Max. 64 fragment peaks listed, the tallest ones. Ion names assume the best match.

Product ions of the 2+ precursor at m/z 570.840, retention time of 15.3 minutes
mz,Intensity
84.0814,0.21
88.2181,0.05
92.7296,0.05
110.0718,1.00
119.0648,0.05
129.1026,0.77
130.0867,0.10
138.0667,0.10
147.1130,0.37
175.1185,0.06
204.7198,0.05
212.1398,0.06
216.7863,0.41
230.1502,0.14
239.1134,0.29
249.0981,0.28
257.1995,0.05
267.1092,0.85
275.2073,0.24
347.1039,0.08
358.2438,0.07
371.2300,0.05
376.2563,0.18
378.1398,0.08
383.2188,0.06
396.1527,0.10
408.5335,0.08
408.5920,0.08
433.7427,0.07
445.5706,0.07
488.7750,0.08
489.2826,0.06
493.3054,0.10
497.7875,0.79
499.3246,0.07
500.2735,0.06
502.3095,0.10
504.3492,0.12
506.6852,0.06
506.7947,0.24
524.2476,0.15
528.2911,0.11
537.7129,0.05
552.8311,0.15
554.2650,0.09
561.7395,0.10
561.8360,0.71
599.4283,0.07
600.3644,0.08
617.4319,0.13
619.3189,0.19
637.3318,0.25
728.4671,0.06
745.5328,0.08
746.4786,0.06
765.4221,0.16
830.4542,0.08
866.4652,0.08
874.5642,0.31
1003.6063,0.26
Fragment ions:
m/z 147.1130: y1
m/z 275.2073: y2
m/z 376.2563: y3
m/z 874.5642: y8
m/z 1003.6063: y9
m/z 502.3095: y9++
m/z 267.1092: b2
m/z 765.4221: b7
m/z 383.2188: b7++
m/z 866.4652: b8
m/z 433.7427: b8++
m/z 497.7875: b9++
m/z 129.1026: y1-H2O
m/z 130.0867: y1-NH3
m/z 358.2438: y3-H2O
m/z 493.3054: y9-H2O++
m/z 249.0981: b2-H2O
m/z 488.7750: b9-H2O++
m/z 489.2826: b9-NH3++
m/z 239.1134: a2
m/z 561.8360: parent-H2O++
m/z 212.1398: TK-H2O internal
m/z 230.1502: TK internal
m/z 84.0814: K-NH3 immonium
m/z 110.0718: H immonium
Sequence: HETAKVVTKK
Confidence: 99%
Molecular formula: C50H89N15O15 | Theoretical neutral mass: 1139.6663 Da | Backbone bonds with an ion: 5 of 9 | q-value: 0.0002

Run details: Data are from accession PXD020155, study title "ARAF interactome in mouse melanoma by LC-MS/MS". The origin of the sample is Mus musculus. Sample details: strain: NRAS-mutated mouse melanoma cells; material: cultured melanoma cells; medium: HAM F-12 with 10% fetal bovine serum; extract: anti-ARAF immunoprecipitation, on-bead tryptic digest. Proteins were digested with trypsin. Tandem mass spectra were obtained on Q Exactive HF-X by means of HCD fragmentation.